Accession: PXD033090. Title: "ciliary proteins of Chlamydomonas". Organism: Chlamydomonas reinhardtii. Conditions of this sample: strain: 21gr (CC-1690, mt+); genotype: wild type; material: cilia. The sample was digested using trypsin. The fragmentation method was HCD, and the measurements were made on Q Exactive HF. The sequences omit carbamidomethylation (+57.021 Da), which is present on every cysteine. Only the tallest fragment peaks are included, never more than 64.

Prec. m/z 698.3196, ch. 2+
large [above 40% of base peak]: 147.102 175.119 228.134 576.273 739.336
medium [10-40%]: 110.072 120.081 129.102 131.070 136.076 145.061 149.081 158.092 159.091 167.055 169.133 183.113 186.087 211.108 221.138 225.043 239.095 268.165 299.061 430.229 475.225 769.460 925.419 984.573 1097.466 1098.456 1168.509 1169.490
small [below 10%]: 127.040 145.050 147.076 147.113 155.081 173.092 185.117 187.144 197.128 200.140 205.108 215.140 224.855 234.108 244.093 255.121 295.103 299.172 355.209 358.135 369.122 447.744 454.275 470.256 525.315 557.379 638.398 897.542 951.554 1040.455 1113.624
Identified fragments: 136.08 immonium Y, 158.09 y1-NH3+, 159.09 immonium W, 175.12 y1+, 186.09 GGA internal, 200.14 a2+, 211.11 b2-NH3+, 228.13 b2+, 244.09 AGD internal, 299.17 b3+, 358.14 NAGD internal, 475.23 y5+, 576.27 y6+, 739.34 y7+, 925.42 y8+, 1040.46 y9+, 1097.47 y10+, 1168.51 y11+
Proposed peptide: LNAGDWYTGGADR
Match confidence: 99%
Alternative assignments: -
PTMs: none
Molecular formula: C60H86N18O21
Error: +2.3 ppm
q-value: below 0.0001
Protein match: GH16 domain-containing protein (CHLRE_02g115950v5, A0A2K3E3A1)
Likely interfering peptide: GDSGEAELLAVAHK [z=2] - 147.11 y1+, 355.21 y3+, 454.28 y4+, 525.32 y5+, 638.40 y6+